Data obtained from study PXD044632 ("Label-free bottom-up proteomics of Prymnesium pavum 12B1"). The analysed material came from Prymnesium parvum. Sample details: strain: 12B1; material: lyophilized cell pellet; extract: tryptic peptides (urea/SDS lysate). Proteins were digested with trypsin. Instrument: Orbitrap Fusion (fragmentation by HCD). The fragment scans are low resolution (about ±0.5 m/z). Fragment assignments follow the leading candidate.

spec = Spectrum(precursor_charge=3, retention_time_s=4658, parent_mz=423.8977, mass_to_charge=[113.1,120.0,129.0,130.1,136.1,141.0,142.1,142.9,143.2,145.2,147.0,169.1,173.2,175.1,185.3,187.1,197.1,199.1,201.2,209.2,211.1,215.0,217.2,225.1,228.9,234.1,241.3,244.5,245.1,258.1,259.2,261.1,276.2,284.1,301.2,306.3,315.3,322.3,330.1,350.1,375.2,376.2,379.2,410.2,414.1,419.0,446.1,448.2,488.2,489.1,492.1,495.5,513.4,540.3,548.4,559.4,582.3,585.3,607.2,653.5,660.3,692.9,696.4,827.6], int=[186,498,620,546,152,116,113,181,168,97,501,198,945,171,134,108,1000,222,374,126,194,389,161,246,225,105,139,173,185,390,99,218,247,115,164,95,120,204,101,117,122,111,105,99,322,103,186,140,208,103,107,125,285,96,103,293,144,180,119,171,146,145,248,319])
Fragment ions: {"y1-H2O": 129.0, "y1": 147.0, "a2": 215.0, "y2": 276.2, "b3": 330.1, "y3": 375.2, "y7++": 414.1, "b8++": 448.2, "y4": 488.2, "y5": 559.4, "y6": 696.4, "y7": 827.6}
What it could be:
- EISLMHALVEK, 99%
Mods: none
Intensity explained: 25%
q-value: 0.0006
Source protein: HECT-type E3 ubiquitin transferase (AB1Y20_001964, A0AB34J6L7)
Residues: 809-819
Species: Prymnesium parvum